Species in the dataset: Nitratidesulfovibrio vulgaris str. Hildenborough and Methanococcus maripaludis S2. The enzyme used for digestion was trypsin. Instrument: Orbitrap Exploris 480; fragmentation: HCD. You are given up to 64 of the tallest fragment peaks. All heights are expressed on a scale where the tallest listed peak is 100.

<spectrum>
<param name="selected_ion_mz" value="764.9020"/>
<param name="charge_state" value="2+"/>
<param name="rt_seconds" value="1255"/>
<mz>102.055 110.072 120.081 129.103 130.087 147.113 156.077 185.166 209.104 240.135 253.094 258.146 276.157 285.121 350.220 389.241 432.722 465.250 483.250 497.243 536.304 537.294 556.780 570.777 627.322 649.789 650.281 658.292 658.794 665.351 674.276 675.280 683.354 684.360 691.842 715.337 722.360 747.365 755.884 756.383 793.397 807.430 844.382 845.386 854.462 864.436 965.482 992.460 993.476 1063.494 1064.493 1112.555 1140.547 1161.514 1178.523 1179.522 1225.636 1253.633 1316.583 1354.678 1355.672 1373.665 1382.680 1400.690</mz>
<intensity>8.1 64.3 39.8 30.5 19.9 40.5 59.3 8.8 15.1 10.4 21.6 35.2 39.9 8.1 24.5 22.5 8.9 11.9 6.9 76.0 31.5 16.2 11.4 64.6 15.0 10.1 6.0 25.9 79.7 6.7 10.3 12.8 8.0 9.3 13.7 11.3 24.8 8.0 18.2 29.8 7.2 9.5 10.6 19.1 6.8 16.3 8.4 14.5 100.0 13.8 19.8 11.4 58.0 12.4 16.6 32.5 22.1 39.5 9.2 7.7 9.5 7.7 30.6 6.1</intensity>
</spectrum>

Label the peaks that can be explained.
| m/z | ion |
|---|---|
| 147.113 | y1 |
| 276.157 | y2 |
| 389.241 | y3 |
| 665.351 | y5 |
| 807.430 | y7 |
| 209.104 | b2 |
| 722.360 | b6 |
| 793.397 | b7 |
| 864.436 | b8 |
| 432.722 | b8++ |
| 993.476 | b9 |
| 497.243 | b9++ |
| 1140.547 | b10 |
| 570.777 | b10++ |
| 1253.633 | b11 |
| 627.322 | b11++ |
| 1382.680 | b12 |
| 691.842 | b12++ |
| 129.103 | y1-H2O |
| 130.087 | y1-NH3 |
| 258.146 | y2-H2O |
| 965.482 | a9 |
| 1112.555 | a10 |
| 1225.636 | a11 |
| 1354.678 | a12 |
| 755.884 | precursor-H2O++ |
| 756.383 | precursor-NH3++ |
| 102.055 | imm(E) |
| 110.072 | imm(H) |
| 120.081 | imm(F) |
| 1355.672 | a12 M+1 |

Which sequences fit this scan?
{"AHLREDAAEFLEK": 0.90}
Looks chimeric with: VLHDAFGLSSNTEH, 2+, precursor 763.87. Ions: y1 156.077, y2 285.121, b3 350.220, b4 465.250, y6 674.276, b6 683.354, y8 844.382